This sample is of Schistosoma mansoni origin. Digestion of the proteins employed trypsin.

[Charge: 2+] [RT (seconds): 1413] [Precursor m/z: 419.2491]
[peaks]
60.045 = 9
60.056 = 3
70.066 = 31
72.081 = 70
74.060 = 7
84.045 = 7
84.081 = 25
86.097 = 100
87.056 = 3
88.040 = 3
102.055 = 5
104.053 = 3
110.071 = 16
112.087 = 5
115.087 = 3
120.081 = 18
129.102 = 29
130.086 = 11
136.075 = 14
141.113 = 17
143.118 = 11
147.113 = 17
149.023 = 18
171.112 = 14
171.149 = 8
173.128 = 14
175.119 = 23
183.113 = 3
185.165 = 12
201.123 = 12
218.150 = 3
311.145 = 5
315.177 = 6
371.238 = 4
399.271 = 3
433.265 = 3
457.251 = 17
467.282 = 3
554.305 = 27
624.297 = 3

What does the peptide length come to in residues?
It contains 8 residues.

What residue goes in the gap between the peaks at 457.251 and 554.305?
The gap amounts to 97.054; the matching residue is proline (P) at residue mass 97.053.

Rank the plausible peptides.
VALPPGQR (high, 95%)

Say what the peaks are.
70.07: Imm-P; 72.08: Imm-V; 84.05: Imm-Q-NH3; 86.10: Imm-L/I; 112.09: Imm-R-NH3; 143.12: a2; 171.11: b2; 175.12: y1; 457.25: y4; 554.31: y5

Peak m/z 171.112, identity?
Identity of m/z 171.112: b2 - the first 2 residues (VA), charge 1+.

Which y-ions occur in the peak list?
y1, y4 and y5.

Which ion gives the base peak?
The peak at m/z 86.097 belongs to Imm-L/I, i.e. the immonium ion of leucine or isoleucine.

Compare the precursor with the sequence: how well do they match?
The calculated value is m/z 419.2507, and the resulting error is -3.8 ppm.